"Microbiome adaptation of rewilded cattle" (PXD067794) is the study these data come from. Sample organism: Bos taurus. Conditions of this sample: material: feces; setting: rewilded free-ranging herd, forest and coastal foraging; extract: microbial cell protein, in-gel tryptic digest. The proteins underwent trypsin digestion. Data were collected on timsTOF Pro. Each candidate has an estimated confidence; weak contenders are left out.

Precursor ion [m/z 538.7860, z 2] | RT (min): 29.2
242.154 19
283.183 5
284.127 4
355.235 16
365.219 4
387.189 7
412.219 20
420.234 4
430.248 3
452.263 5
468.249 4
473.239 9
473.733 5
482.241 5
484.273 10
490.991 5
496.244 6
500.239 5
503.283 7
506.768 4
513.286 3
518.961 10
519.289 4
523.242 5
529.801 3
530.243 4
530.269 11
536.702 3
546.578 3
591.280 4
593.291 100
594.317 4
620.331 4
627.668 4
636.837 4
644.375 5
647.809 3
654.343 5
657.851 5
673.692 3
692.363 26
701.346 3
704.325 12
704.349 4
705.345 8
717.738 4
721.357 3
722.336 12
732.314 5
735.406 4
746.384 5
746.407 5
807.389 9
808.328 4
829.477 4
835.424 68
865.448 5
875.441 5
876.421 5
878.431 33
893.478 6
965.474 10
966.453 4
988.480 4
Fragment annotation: y5 at 593.291, y7 at 835.424, internal EPGK at 412.219, b2 at 242.154, b3 at 355.235, y6 at 722.336, y6-H2O at 704.325, parent-NH3²⁺ at 530.269, b4 at 484.273, y8-H2O²⁺ at 473.239, y4 at 496.244, y8²⁺ at 482.241, y8-NH3²⁺ at 473.733, internal QLEP at 468.249, b6-H2O at 620.331, internal EPG at 284.127
Peptide matches: {"LQLEPGKEY": "confident, 99%"}
Modifications: none
Chemical formula: C49H77N11O16
Calculated mass: 1075.5550 Da
Mass error: +2.3 ppm
Measured neutral mass: 1075.557 Da
Cleavage: one end was not made by the enzyme
Residues the ladder does not order: G6-Y9